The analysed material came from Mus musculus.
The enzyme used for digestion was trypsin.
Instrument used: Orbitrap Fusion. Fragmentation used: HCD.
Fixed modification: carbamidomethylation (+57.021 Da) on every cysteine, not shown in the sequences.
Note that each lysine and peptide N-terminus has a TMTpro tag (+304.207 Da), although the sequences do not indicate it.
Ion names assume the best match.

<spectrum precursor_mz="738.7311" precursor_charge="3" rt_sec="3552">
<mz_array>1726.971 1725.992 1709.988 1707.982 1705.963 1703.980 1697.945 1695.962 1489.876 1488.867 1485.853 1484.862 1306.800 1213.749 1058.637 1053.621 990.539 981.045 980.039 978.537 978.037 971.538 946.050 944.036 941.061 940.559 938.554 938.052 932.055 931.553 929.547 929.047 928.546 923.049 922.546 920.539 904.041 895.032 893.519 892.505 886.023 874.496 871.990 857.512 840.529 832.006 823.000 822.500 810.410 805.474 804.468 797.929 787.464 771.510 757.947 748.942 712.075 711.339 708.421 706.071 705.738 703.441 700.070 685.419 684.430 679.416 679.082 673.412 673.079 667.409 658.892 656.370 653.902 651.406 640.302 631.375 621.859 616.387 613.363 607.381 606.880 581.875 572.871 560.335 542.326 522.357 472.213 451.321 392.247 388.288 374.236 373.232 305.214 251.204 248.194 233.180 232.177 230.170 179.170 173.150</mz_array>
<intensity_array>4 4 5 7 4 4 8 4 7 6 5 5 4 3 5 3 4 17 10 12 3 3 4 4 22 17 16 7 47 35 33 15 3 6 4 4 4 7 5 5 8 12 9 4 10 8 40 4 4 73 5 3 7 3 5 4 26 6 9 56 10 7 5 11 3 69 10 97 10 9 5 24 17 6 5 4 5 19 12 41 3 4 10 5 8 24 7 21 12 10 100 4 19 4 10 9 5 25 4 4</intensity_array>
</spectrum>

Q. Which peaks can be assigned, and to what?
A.
305.214 → intact tag
451.321 → y1
472.213 → b1
522.357 → y2
542.326 → b3-98
572.871 → b6-98(2+)
613.363 → b4-98
621.859 → b6(2+)
640.302 → b3
651.406 → y3
653.902 → y7-98(2+)
656.370 → b7-98(2+)
703.441 → y8-98(2+)
706.071 → parent-98(3+)
708.421 → y4
711.339 → b4
771.510 → internal-PAAVK
787.464 → y5-18
797.929 → b10-98(2+)
805.474 → y5
810.410 → b5
823.000 → y11-98(2+)
871.990 → y11(2+)
874.496 → y6-98
1306.800 → y7-98

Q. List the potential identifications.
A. S[Phospho]PAAVKS[Phospho]PGEAK (0.99)

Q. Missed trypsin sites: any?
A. It contains 1, located after K6.

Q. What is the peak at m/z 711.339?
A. At m/z 711.339: b4, corresponding to the first 4 residues (SPAA), charge 1+.

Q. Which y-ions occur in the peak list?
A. y1, y2, y3, y4, y5 and y11.